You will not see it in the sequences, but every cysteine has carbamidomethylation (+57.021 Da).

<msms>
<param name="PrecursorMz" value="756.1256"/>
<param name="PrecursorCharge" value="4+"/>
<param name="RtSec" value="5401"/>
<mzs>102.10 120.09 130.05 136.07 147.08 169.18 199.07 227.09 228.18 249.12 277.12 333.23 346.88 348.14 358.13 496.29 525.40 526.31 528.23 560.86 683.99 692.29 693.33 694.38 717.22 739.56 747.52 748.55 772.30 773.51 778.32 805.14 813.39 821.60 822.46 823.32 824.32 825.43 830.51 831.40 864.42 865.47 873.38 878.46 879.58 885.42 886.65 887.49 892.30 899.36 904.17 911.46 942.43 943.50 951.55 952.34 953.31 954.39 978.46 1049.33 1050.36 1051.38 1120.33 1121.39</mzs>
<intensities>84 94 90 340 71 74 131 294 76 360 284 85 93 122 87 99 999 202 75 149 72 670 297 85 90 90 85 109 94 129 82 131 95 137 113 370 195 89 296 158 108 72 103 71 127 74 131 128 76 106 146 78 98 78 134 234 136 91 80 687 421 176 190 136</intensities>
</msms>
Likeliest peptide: YLATGDFGGNLHIWNLEAPEMPVYSVK (prob. 0.99)
Formula: C140H205N33O40S; Precursor mass error: -0.3 ppm; Intensity explained: 61%; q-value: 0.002; Organism: Homo sapiens; Observed mass: 3020.473 Da; Order not fixed by the main ion series: Y1-L2, T4-W14, L16-E17, P22-V23, S25-V26
Peak assignments:
  120.09 immonium F
  136.07 immonium Y
  147.08 y1
  249.12 a2
  277.12 b2
  333.23 y3
  348.14 b3
  496.29 y4
  525.40 y9++
  560.86 y10++
  692.29 y6
  693.33 y6 M+1
  773.51 b14++
  823.32 y7
  824.32 y7 M+1
  830.51 b15++
  892.30 y24+++
  942.43 b17-H2O++
  951.55 b17++
  952.34 y8
  953.31 y8 M+1
  1049.33 y9
  1050.36 y9 M+1
  1120.33 y10
  1121.39 y10 M+1

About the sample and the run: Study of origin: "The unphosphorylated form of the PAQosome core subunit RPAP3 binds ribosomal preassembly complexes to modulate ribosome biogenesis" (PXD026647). Sampled organism(s): Homo sapiens. Sample conditions: strain: HEK293T; material: cells; extract: anti-FLAG affinity purification. Digestion protease: trypsin. Measurements were performed with Orbitrap Fusion as the instrument. Low-resolution MS/MS; allow 0.5 m/z on fragment masses.